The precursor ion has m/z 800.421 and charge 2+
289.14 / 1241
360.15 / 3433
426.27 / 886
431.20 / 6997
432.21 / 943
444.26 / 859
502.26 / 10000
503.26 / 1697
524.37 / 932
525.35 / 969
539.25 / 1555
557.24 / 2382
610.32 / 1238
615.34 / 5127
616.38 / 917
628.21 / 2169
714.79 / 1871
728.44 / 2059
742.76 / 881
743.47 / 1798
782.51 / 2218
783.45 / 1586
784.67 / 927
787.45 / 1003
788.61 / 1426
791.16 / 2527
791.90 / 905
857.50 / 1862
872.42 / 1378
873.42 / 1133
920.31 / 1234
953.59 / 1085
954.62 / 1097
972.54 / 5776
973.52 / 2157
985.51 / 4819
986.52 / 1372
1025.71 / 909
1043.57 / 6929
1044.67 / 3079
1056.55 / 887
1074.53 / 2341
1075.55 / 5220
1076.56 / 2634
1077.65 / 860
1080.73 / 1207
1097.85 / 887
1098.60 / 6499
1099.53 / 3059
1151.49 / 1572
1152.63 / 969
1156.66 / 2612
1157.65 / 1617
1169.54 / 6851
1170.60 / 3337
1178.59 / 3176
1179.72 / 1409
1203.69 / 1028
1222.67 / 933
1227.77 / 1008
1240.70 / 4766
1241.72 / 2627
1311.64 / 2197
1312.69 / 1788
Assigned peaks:
y2 +NR 289.14
y3 +A 360.15
y4 +A 431.20
y5 +A 502.26
y6 +I 615.34
y7 +I 728.44
y8 +E 857.50
y9 +D 972.54
y10 +A 1043.57
y11 +L 1156.66
y12 +A 1227.77
b5 444.26
b6 +L 557.24
b7 +A 628.21
b8 +D 743.47
b9 +E 872.42
b10 +I 985.51
b11 +I 1098.60
b12 +A 1169.54
b13 +A 1240.70
b14 +A 1311.64
b5-H2O 426.27
b6-H2O 539.25
b7-H2O 610.32
b12-H2O 1151.49
b13-H2O 1222.67
y4 isotope 432.21
y5 isotope 503.26
y6 isotope 616.38
y9 isotope 973.52
b10 isotope 986.52
y10 isotope 1044.67
b11 isotope 1099.53
b12-H2O isotope 1152.63
y11 isotope 1157.65
b12 isotope 1170.60
b13 isotope 1241.72
b14 isotope 1312.69
Top candidate: TAEAALADEIIAAANR [99%]
Modifications: none
Matched intensity: 73%
Backbone bonds with an ion: 11 of 15
Observed mass: 1598.827 Da
Residues whose order the peaks leave open: T1-A4, N15-R16

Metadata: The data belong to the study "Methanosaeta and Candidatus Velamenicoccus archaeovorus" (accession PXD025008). The sample: run type: fraction series; organism: Methanosaeta and Candidatus Velamenicoccus archaeovorus (enrichment culture); material: cells; medium: methanogenic medium with limonene as carbon source; fraction: gel slice 10. Enzyme used for proteolysis: trypsin. Spectra were recorded on LTQ Orbitrap Velos using CID fragmentation. Low-resolution MS/MS; allow 0.5 m/z on fragment masses.